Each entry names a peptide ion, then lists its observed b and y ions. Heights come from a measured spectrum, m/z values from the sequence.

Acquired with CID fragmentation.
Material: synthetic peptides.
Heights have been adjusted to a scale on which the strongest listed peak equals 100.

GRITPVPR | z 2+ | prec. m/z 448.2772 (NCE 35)
Peak: 624.383 / 100 <b6+>
Peak: 682.425 / 68 <y6+>
Peak: 468.293 / 67 <y4+>
Peak: 569.341 / 51 <y5+>
Peak: 721.436 / 35 <b7+>
Peak: 175.119 / 30 <y1+>
Peak: 272.172 / 24 <y2+>
Peak: 214.130 / 22 <b2+>
Peak: 525.314 / 11 <b5+>
Peak: 419.767 / 10 <y7++>
Peak: 428.262 / 8 <b4+>
Peak: 214.634 / 5 <b4++>
Peak: 263.161 / 5 <b5++>
Peak: 234.650 / 4 <y4++>
Peak: 327.214 / 4 <b3+>
Peak: 371.240 / 4 <y3+>
Peak: 361.221 / 3 <b7++>
Peak: 285.174 / 2 <y5++>
Peak: 312.695 / 2 <b6++>
Peak: 341.716 / 1 <y6++>

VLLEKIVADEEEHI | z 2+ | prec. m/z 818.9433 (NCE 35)
Peak: 941.421 / 100 <y8+>
Peak: 753.396 / 87 <b13++>
Peak: 842.353 / 87 <y7+>
Peak: 1054.505 / 87 <y9+>
Peak: 696.465 / 73 <b6+>
Peak: 795.534 / 70 <b7+>
Peak: 656.289 / 53 <y5+>
Peak: 771.316 / 51 <y6+>
Peak: 712.867 / 47 <y12++>
Peak: 981.598 / 40 <b9+>
Peak: 1368.726 / 37 <b12+>
Peak: 866.571 / 33 <b8+>
Peak: 1182.600 / 31 <y10+>
Peak: 583.381 / 21 <b5+>
Peak: 455.286 / 19 <b4+>
Peak: 527.246 / 17 <y4+>
Peak: 769.409 / 16 <y13++>
Peak: 1110.641 / 14 <b10+>
Peak: 1239.683 / 14 <b11+>
Peak: 269.161 / 11 <y2+>
Peak: 591.804 / 10 <y10++>
Peak: 1311.643 / 10 <y11+>
Peak: 398.203 / 8 <y3+>
Peak: 1424.727 / 7 <y12+>
Peak: 326.244 / 5 <b3+>
Peak: 527.756 / 3 <y9++>
Peak: 491.303 / 2 <b9++>
Peak: 555.824 / 2 <b10++>
Peak: 620.345 / 2 <b11++>
Peak: 684.866 / 2 <b12++>

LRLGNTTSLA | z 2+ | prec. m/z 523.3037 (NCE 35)
Peak: 478.780 / 100 <b9++>
Peak: 843.468 / 60 <b8+>
Peak: 756.436 / 31 <b7+>
Peak: 776.415 / 23 <y8+>
Peak: 203.139 / 17 <y2+>
Peak: 422.238 / 15 <b8++>
Peak: 270.192 / 13 <b2+>
Peak: 492.266 / 13 <y5+>
Peak: 655.389 / 13 <b6+>
Peak: 554.341 / 10 <b5+>
Peak: 290.171 / 8 <y3+>
Peak: 391.219 / 8 <y4+>
Peak: 440.298 / 6 <b4+>
Peak: 466.762 / 6 <y9++>
Peak: 383.277 / 4 <b3+>
Peak: 956.552 / 4 <b9+>

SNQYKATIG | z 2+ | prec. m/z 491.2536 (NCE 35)
Peak: 453.738 / 100 <b8++>
Peak: 793.384 / 33 <b7+>
Peak: 652.366 / 29 <y6+>
Peak: 780.425 / 21 <y7+>
Peak: 390.716 / 17 <y7++>
Peak: 447.738 / 13 <y8++>
Peak: 397.196 / 11 <b7++>
Peak: 189.123 / 9 <y2+>
Peak: 202.082 / 9 <b2+>
Peak: 330.141 / 9 <b3+>
Peak: 621.299 / 8 <b5+>
Peak: 692.336 / 6 <b6+>
Peak: 361.208 / 4 <y4+>
Peak: 245.155 / 2 <y5++>
Peak: 290.171 / 2 <y3+>
Peak: 346.672 / 2 <b6++>